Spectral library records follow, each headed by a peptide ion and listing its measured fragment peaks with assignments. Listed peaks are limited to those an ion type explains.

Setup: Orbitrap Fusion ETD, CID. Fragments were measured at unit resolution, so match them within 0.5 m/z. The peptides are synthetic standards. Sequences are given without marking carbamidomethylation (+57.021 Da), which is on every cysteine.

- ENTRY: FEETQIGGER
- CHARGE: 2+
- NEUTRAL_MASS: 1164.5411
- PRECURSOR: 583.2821
249.16 : 18% (a2+)
277.12 : 28% (b2+)
361.17 : 10% (y3+)
406.16 : 13% (b3+)
418.19 : 62% (y4+)
419.17 : 7% (y4+ iso1)
507.23 : 8% (b4+)
531.30 : 39% (y5+)
532.29 : 8% (y5+ iso1)
574.47 : 100% (precursor-H2O++)
617.30 : 6% (b5-H2O+)
635.29 : 18% (b5+)
659.38 : 15% (y6+)
660.39 : 4% (y6+ iso1)
730.39 : 7% (b6-H2O+)
748.39 : 25% (b6+)
749.37 : 6% (b6+ iso1)
760.42 : 32% (y7+)
761.40 : 6% (y7+ iso1)
805.36 : 5% (b7+)
871.45 : 5% (y8-H2O+)
889.45 : 58% (y8+)
890.47 : 13% (y8+ iso1)
1018.46 : 5% (y9+)
ID confidence: high

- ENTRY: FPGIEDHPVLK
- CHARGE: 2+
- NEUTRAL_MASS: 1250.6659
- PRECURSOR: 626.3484
217.14 : 9% (a2+)
245.15 : 10% (b2+)
387.26 : 9% (a4+)
397.26 : 6% (b4-H2O+)
398.26 : 7% (b4-NH3+)
456.39 : 15% (y4+)
495.26 : 6% (y9-H2O++)
504.12 : 100% (y9++)
544.32 : 8% (b5+)
552.99 : 71% (y10++)
575.41 : 8% (y5-H2O+)
593.40 : 26% (y5+)
594.48 : 8% (y5+ iso1)
617.49 : 69% (precursor-H2O++)
659.33 : 18% (b6+)
660.30 : 7% (b6+ iso1)
708.42 : 9% (y6+)
796.41 : 16% (b7+)
837.49 : 24% (y7+)
838.50 : 6% (y7+ iso1)
992.47 : 11% (b9+)
1007.58 : 38% (y9+)
1008.56 : 8% (y9+ iso1)
1105.53 : 12% (b10+)
ID confidence: fairly high

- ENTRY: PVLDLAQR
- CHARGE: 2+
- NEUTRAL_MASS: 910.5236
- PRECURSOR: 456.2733
169.13 : 27% (a2+)
175.17 : 4% (y1+)
197.12 : 30% (b2+)
286.21 : 3% (y2-NH3+)
303.13 : 4% (y2+)
310.17 : 13% (b3+)
357.16 : 3% (y3-NH3+)
374.31 : 15% (y3+)
425.26 : 13% (b4+)
426.27 : 3% (b4+ iso1)
487.31 : 17% (y4+)
538.28 : 5% (b5+)
602.34 : 26% (y5+)
603.28 : 5% (y5+ iso1)
715.43 : 100% (y6+)
716.44 : 26% (y6+ iso1)
737.39 : 4% (b7+)
814.43 : 11% (y7+)
815.37 : 4% (y7+ iso1)
ID confidence: high